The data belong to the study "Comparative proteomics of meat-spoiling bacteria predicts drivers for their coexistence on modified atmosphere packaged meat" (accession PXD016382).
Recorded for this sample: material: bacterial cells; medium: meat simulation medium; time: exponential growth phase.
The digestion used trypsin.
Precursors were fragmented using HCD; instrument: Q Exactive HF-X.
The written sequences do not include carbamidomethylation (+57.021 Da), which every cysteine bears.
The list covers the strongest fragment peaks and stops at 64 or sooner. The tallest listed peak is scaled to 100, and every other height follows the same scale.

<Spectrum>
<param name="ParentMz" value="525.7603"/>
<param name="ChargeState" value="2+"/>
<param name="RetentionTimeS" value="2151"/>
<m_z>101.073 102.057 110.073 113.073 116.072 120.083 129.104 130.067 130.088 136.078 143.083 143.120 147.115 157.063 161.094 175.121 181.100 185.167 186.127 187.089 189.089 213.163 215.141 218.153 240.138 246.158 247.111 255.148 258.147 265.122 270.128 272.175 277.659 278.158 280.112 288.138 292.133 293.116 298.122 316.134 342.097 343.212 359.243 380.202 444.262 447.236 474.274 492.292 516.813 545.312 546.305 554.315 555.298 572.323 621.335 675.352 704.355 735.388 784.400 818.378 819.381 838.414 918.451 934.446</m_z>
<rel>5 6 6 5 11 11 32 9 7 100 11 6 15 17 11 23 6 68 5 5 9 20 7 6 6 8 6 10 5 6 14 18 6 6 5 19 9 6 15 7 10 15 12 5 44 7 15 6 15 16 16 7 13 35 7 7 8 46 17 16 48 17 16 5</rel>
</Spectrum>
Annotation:
101.073  Q immonium
102.057  a1
136.078  Y immonium
175.121  y1
255.148  y2-NH3
272.175  y2
277.659  y5-H2O++
288.138  a2
298.122  b2-H2O
316.134  b2
343.212  y3
444.262  y4
554.315  y5-H2O
555.298  y5-NH3
572.323  y5
735.388  y6
Likeliest peptide: EWYQTAPR - very high
PTMs: none
Explained intensity: 39%
Bond coverage: 6 of 7
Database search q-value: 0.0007
From protein: Alpha/beta hydrolase (CKN69_12070, A0A5F0MCP8)
Protein's organism: Carnobacterium divergens
Observed mass: 1049.506 Da
Residues whose order the peaks leave open: E1-W2
Likely co-fragmented peptide: LVYEVGTNR [z=2] - b2 213.163, y4 447.236, y5 546.305, y6 675.352, y7 838.414